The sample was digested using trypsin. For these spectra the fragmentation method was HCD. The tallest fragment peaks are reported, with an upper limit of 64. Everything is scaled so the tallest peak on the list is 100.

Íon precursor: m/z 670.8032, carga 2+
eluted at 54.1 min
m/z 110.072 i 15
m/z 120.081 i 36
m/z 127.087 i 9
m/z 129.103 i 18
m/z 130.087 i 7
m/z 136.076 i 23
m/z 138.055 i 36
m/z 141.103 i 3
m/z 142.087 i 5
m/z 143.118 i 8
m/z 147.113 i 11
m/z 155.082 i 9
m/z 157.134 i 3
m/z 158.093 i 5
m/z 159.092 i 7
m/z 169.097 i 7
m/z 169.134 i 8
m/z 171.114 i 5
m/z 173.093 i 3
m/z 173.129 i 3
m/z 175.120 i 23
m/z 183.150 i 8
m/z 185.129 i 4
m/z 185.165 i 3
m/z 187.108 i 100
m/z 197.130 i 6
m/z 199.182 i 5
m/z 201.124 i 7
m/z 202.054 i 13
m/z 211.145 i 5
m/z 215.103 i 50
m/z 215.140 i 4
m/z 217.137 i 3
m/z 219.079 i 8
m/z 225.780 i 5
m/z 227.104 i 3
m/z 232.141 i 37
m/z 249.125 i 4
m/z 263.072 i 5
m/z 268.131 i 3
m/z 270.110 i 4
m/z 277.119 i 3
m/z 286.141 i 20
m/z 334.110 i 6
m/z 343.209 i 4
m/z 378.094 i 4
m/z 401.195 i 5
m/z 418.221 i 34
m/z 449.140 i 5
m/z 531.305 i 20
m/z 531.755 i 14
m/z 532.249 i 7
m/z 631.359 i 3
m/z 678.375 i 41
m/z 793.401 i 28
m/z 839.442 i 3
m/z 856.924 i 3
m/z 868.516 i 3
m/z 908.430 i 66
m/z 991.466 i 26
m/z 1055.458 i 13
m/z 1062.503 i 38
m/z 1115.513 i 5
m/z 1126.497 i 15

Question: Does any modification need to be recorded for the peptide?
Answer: Yes. Mods: oxidation on M4.

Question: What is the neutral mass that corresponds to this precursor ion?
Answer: 1339.592 Da, which is the difference m/z − 1.00728 multiplied by 2.

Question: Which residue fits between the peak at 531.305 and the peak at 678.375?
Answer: Between the peaks lies a gap of 147.070, matching phenylalanine (F), for which the residue mass is 147.068.

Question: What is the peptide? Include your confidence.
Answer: DVAM(ox)DDFLWGR (prob. 99%)

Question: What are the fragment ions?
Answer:
120.081: immonium F
143.118: int(VA-28)
158.093: y1-17
159.092: immonium W
171.114: int(VA)
175.120: y1
187.108: a2
215.103: b2
219.079: int(AM(ox))
232.141: y2
263.072: int(M(ox)D)
268.131: b3-18
286.141: b3
334.110: int(AM(ox)D)
401.195: y3-17
418.221: y3
531.305: y4
678.375: y5
793.401: y6
908.430: y7
991.466: y8-64
1055.458: y8
1062.503: y9-64
1126.497: y9